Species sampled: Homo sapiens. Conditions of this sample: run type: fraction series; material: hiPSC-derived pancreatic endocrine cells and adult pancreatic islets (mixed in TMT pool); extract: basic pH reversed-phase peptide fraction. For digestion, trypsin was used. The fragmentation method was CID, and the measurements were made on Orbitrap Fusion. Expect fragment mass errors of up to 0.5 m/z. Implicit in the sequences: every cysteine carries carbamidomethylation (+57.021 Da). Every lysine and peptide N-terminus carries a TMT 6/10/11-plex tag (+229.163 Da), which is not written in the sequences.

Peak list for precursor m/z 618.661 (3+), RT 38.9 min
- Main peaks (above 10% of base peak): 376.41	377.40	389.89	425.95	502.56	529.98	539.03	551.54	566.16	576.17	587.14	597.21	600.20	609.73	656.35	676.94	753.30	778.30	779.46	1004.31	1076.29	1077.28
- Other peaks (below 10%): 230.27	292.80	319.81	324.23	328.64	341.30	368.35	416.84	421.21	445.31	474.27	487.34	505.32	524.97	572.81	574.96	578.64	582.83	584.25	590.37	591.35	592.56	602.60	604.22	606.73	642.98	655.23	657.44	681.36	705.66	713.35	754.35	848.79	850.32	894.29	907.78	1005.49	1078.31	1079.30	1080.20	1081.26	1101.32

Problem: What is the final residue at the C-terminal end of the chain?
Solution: Arginine [R].

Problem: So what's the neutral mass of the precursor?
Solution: Take the m/z, subtract 1.00728, multiply what remains by 3, and you get 1852.961 Da.

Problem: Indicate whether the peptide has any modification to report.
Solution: The answer is no.

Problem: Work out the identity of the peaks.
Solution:
y4 487.34
y5 +P 584.25
y6 +P 681.36
y7 +P 778.30
y9 +PE 1004.31
y9 2+ 502.56
y10 2+ +P 551.54
y11 2+ +P 600.20
y13 2+ +PG 676.94
b6 656.35
b7 +P 753.30
b7 2+ 377.40
b8 +P 850.32
b8 2+ 425.95
b10 +PE 1076.29
b10 2+ 539.03
b11 2+ +P 587.14
y5-H2O 566.16
b10-H2O 2+ 529.98
y3 or y7 2+ 389.89
b6 isotope 657.44
b7 isotope 754.35
y7 isotope 779.46
y9 isotope 1005.49
b10 isotope 1077.28

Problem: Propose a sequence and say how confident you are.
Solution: SGAGPGPPPEPPPPSQR
Match probability: 99%

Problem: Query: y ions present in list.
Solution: y4, y5, y6, y7, y9, y10, y11 and y13.

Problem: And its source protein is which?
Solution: Zinc finger protein 219 (ZNF219, Q9P2Y4), residues 554 to 570.

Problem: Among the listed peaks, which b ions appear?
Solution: b6, b7, b8, b10 and b11.

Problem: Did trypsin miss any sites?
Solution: None present.